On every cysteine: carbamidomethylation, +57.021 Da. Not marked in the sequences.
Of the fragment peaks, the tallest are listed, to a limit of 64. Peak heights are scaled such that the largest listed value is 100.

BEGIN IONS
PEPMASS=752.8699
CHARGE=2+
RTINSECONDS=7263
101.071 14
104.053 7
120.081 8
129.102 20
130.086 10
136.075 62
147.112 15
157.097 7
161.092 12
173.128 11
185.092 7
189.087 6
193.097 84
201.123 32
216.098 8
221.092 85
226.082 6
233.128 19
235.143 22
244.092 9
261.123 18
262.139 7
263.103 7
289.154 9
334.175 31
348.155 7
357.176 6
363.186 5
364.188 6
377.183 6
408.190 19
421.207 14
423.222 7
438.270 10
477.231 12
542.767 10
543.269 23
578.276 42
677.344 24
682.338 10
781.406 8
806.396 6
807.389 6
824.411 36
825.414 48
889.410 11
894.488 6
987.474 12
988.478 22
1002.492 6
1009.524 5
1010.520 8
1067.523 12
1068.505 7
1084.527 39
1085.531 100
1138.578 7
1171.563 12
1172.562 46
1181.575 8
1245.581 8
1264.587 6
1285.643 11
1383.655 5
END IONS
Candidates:
- GYLSPYFVTNTDK	0.50
- GYISPYFVTNTDK	0.50
Annotated peaks (top candidate): 147.112 [y1] | 262.139 [y2] | 363.186 [y3] | 477.231 [y4] | 578.276 [y5] | 677.344 [y6] | 824.411 [y7] | 987.474 [y8] | 1084.527 [y9] | 542.767 [y9 2+] | 1171.563 [y10] | 221.092 [b2] | 334.175 [b3] | 421.207 [b4] | 129.102 [y1-H2O] | 130.086 [y1-NH3] | 806.396 [y7-H2O] | 807.389 [y7-NH3] | 193.097 [a2] | 157.097 [int. SP-CO] | 173.128 [int. LS-CO] | 185.092 [int. SP] | 201.123 [int. LS] | 216.098 [int. TN] | 233.128 [int. PY-CO] | 261.123 [int. PY] | 348.155 [int. SPY] | 364.188 [int. YLS] | 408.190 [int. PYF] | 120.081 [F immonium] | 136.075 [Y immonium]

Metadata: Sample details: organism: microbial mat metagenome (Epsilon- and Gammaproteobacteria); material: filamentous microbial biofilm; setting: shallow-water marine gas vent, about 3 m depth; extract: total protein, Laemmli buffer and urea, in-gel trypsin digest; method: label-free nanoLC-MS/MS, C18, Q Exactive HF, data-dependent acquisition. Digestion was done with trypsin.